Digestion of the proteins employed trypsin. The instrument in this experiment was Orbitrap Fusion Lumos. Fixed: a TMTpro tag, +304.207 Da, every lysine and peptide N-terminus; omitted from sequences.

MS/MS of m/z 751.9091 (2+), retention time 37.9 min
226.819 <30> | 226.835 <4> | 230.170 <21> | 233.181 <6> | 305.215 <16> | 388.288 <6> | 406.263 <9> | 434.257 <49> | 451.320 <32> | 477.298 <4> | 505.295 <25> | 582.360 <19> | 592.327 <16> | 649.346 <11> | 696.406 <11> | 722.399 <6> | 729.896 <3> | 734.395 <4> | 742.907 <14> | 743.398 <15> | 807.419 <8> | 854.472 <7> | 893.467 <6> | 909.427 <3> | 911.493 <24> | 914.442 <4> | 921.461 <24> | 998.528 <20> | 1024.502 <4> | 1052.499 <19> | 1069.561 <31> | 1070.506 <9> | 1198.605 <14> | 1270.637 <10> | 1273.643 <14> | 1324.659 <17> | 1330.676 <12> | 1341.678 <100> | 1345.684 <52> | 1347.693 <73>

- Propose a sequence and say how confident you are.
  EASGTGNMK
Posterior probability: 0.99
Competing matches: none

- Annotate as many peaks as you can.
  305.215 [cleaved tag]; 406.263 [a1]; 434.257 [b1]; 451.320 [y1]; 477.298 [a2]; 505.295 [b2]; 582.360 [y2]; 592.327 [b3]; 649.346 [b4]; 696.406 [y3]; 742.907 [prec-H2O 2+]; 743.398 [prec-NH3 2+]; 807.419 [b6]; 854.472 [y5]; 893.467 [a7]; 911.493 [y6]; 921.461 [b7]; 998.528 [y7]; 1024.502 [a8]; 1052.499 [b8]; 1069.561 [y8]

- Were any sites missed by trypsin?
  None.

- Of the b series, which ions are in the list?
  b1, b2, b3, b4, b6, b7 and b8.

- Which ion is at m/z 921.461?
  m/z 921.461 is identified as b7, representing the first 7 residues (EASGTGN), charge 1+.

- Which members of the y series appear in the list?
  y1, y2, y3, y5, y6, y7 and y8.